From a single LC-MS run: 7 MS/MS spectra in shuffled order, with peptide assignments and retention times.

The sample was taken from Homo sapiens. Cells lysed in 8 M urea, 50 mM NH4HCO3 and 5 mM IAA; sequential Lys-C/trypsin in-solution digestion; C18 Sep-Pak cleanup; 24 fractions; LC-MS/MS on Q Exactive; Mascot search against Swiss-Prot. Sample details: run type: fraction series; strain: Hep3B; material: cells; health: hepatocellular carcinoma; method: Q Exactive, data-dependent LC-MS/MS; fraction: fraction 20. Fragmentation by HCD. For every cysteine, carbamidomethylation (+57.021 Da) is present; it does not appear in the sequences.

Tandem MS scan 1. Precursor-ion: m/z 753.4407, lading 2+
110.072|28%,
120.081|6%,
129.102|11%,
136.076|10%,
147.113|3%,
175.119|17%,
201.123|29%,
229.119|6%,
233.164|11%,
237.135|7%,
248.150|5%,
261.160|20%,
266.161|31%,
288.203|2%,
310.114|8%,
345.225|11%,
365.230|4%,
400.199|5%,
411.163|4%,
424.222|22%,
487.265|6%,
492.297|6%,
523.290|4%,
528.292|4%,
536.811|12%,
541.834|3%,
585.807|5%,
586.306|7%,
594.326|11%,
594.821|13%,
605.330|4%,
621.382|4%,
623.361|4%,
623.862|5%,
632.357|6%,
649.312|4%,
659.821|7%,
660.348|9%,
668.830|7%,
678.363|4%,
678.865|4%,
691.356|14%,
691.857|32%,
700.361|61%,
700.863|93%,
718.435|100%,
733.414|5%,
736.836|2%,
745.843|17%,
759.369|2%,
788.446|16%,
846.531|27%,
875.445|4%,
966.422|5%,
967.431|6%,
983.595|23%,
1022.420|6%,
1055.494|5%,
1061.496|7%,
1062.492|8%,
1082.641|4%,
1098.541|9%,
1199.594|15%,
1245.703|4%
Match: FIYVHKPPVHIR
Confidence: almost certain
Next best: nothing close
Fragment assignments: 110.072 = imm. H, 120.081 = imm. F, 136.076 = imm. Y, 175.119 = y1, 233.164 = a2, 261.160 = b2, 288.203 = y2, 365.230 = VHK internal, 400.199 = YVH internal, 424.222 = b3, 492.297 = y8++, 523.290 = b4, 528.292 = YVHK internal, 541.834 = y9++, 621.382 = y5, 623.361 = y10++, 632.357 = a5, 660.348 = b5, 718.435 = y6, 788.446 = b6, 846.531 = y7, 983.595 = y8
tR = 19.0 min

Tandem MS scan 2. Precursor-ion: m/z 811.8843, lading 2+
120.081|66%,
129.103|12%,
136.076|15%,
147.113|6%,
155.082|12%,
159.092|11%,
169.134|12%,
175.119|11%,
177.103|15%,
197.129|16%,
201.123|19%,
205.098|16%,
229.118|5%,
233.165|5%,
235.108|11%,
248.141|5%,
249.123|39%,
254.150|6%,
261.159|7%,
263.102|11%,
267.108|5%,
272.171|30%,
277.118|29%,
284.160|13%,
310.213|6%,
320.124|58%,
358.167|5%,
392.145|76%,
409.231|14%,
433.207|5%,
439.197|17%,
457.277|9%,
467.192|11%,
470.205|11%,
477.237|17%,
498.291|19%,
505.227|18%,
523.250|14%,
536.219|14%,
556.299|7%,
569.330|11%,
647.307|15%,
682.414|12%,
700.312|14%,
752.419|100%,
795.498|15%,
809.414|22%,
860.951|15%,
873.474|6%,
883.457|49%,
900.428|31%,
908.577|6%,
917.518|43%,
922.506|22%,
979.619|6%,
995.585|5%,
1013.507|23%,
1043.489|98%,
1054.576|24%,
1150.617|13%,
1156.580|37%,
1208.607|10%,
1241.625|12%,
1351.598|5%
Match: GFDFLCMPVFHPR
Confidence: almost certain
Next best: nothing close
Fragment assignments: 120.081 = imm. F, 169.134 = PV-CO internal, 175.119 = y1, 177.103 = a2, 197.129 = PV internal, 205.098 = b2, 233.165 = FL-CO internal, 235.108 = FD-CO internal, 261.159 = FL internal, 263.102 = FD internal, 272.171 = y2, 320.124 = b3, 409.231 = y3, 439.197 = a4, 467.192 = b4, 536.219 = DFLC internal, 556.299 = y4, 752.419 = y6, 883.457 = y7, 1043.489 = y8, 1156.580 = y9, 1351.598 = b11
tR = 47.4 min

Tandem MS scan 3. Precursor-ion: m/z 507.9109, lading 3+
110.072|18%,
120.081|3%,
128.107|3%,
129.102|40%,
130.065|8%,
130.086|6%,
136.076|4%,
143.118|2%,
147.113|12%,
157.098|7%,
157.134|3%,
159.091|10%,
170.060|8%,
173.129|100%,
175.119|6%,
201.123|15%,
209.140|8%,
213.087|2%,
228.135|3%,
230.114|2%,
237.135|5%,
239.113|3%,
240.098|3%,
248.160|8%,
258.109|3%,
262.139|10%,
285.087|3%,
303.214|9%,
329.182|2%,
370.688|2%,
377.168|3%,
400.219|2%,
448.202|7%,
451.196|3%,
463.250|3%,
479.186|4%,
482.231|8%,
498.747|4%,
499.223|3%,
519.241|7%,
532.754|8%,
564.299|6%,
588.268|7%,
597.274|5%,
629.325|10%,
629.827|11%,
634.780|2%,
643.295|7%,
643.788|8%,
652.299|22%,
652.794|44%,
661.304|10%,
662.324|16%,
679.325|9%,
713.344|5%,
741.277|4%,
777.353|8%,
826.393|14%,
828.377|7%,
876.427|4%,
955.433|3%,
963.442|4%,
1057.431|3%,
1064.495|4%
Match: SLQETHFDSTQTK
Confidence: almost certain
Next best: nothing close
Fragment assignments: 110.072 = imm. H, 120.081 = imm. F, 129.102 = y1-H2O, 130.086 = y1-NH3, 147.113 = y1, 173.129 = a2, 201.123 = b2, 230.114 = TQ internal, 239.113 = TH internal, 240.098 = QE-H2O internal, 248.160 = y2, 258.109 = QE internal, 329.182 = b3, 482.231 = y8++, 532.754 = y9++, 564.299 = y5, 588.268 = y10-H2O++, 597.274 = y10++, 652.299 = y11-H2O++, 652.794 = y11-NH3++, 661.304 = y11++, 679.325 = y6, 826.393 = y7, 1064.495 = y9
tR = 14.6 min

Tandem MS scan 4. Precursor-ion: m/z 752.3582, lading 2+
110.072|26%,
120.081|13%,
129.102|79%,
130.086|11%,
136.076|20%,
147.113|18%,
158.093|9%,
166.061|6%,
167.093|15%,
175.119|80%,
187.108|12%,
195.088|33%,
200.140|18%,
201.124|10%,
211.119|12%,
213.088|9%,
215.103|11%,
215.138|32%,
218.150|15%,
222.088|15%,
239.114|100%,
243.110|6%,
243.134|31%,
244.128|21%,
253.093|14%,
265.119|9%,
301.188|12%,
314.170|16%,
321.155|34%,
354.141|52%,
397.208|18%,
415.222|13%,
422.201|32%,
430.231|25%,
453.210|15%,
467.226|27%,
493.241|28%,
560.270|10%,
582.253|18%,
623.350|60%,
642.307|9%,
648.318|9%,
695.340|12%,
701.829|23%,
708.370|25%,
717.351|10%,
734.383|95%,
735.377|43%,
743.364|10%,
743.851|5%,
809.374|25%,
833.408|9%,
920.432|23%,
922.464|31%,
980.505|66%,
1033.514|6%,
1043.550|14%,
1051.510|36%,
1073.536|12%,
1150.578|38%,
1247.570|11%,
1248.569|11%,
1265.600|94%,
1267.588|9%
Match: THDVELNLDYER
Confidence: almost certain
Next best: nothing close
Fragment assignments: 110.072 = imm. H, 136.076 = imm. Y, 158.093 = y1-NH3, 175.119 = y1, 187.108 = DV-CO internal, 211.119 = a2, 215.103 = DV internal, 215.138 = EL-CO internal, 239.114 = b2, 243.134 = EL internal, 253.093 = HD internal, 354.141 = b3, 453.210 = b4, 467.226 = y3, 582.253 = b5, 695.340 = b6, 701.829 = y11++, 743.851 = precursor-NH3++, 809.374 = b7, 922.464 = b8, 1051.510 = y8, 1150.578 = y9, 1248.569 = y10-NH3, 1265.600 = y10
tR = 25.9 min

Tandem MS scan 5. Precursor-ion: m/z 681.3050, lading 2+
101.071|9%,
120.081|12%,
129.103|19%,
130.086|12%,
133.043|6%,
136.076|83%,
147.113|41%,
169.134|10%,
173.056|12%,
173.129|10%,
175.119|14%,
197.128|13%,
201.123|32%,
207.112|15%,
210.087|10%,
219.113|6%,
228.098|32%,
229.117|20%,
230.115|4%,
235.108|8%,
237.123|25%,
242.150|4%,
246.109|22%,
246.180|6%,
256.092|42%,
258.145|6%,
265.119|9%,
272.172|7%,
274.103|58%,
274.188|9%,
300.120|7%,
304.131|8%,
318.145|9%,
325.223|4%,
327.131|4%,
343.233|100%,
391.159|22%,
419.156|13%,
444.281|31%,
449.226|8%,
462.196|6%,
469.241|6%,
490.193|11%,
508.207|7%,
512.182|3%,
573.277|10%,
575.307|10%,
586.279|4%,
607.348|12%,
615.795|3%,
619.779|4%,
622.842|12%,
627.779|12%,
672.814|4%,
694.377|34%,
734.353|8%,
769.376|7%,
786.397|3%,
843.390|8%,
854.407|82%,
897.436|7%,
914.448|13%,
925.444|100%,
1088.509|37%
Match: DGTYACSYTPVK
Confidence: almost certain
Next best: nothing close
Fragment assignments: 129.103 = y1-H2O, 130.086 = y1-NH3, 133.043 = imm. C(cam), 136.076 = imm. Y, 147.113 = y1, 169.134 = PV-CO internal, 173.056 = b2, 197.128 = PV internal, 207.112 = YA-CO internal, 235.108 = YA internal, 237.123 = TY-CO internal, 246.109 = a3, 246.180 = y2, 256.092 = b3-H2O, 265.119 = TY internal, 274.103 = b3, 325.223 = y3-H2O, 343.233 = y3, 419.156 = b4-H2O, 444.281 = y4, 490.193 = b5-H2O, 508.207 = b5, 512.182 = CSYT internal, 586.279 = y10-H2O++, 607.348 = y5, 694.377 = y6, 854.407 = y7, 925.444 = y8, 1088.509 = y9
tR = 19.9 min

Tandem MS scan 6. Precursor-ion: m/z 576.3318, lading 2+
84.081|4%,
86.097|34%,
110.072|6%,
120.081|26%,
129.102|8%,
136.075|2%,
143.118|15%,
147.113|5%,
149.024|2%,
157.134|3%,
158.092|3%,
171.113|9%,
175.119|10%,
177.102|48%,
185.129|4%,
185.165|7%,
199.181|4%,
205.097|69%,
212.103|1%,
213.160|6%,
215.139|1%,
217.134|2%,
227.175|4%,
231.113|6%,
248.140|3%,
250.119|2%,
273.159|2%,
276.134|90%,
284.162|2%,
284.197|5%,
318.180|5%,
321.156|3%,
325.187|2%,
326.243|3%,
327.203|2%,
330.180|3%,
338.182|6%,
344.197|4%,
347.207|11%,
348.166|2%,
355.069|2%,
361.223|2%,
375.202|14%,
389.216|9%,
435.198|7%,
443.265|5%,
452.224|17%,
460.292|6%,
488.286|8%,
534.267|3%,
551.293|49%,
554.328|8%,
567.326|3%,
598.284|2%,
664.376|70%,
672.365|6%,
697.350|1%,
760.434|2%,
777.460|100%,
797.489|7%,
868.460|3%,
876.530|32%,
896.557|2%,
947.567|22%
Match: GFAVLLVNYR
Confidence: almost certain
Next best: nothing close
Fragment assignments: 86.097 = imm. L/I, 120.081 = imm. F, 136.075 = imm. Y, 143.118 = AV-CO internal, 158.092 = y1-NH3, 171.113 = AV internal, 175.119 = y1, 177.102 = a2, 185.165 = VL-CO internal, 199.181 = LL-CO internal, 205.097 = b2, 213.160 = VL internal, 227.175 = LL internal, 248.140 = a3, 276.134 = b3, 284.197 = AVL internal, 318.180 = FAV internal, 321.156 = y2-NH3, 326.243 = VLL internal, 327.203 = LVN internal, 338.182 = y2, 347.207 = a4, 375.202 = b4, 435.198 = y3-NH3, 452.224 = y3, 460.292 = a5, 488.286 = b5, 534.267 = y4-NH3, 551.293 = y4, 567.326 = precursor-H2O++, 664.376 = y5, 760.434 = y6-NH3, 777.460 = y6, 876.530 = y7, 947.567 = y8
tR = 41.6 min

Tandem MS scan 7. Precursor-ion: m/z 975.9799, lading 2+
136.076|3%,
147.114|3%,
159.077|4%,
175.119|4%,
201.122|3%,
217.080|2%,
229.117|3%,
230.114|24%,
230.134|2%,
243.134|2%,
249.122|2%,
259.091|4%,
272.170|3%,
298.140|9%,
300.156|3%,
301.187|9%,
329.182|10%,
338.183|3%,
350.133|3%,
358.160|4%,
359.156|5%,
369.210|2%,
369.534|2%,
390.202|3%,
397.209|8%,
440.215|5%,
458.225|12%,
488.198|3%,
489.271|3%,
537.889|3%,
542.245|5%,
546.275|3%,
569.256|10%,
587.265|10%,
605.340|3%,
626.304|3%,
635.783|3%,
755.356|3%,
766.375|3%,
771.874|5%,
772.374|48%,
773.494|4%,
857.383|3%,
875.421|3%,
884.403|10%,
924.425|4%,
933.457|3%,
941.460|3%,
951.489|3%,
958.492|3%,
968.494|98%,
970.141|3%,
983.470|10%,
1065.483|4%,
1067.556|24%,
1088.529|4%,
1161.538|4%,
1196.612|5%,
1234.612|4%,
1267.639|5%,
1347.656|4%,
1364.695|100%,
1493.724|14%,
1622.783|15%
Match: TGAVEEPAEVPVPEQGWR
Confidence: almost certain
Next best: nothing close
Fragment assignments: 159.077 = b2, 175.119 = y1, 201.122 = VE-CO internal, 229.117 = VE internal, 230.114 = b3, 259.091 = EE internal, 298.140 = EPA internal, 300.156 = AVE internal, 301.187 = a4, 329.182 = b4, 358.160 = VEE internal, 397.209 = PAEV internal, 440.215 = b5-H2O, 458.225 = b5, 546.275 = y4, 569.256 = b6-H2O, 587.265 = b6, 755.356 = b8, 772.374 = y6, 884.403 = b9, 968.494 = y8, 983.470 = b10, 1067.556 = y9, 1196.612 = y10, 1267.639 = y11, 1347.656 = y12-NH3, 1364.695 = y12, 1493.724 = y13, 1622.783 = y14
tR = 31.9 min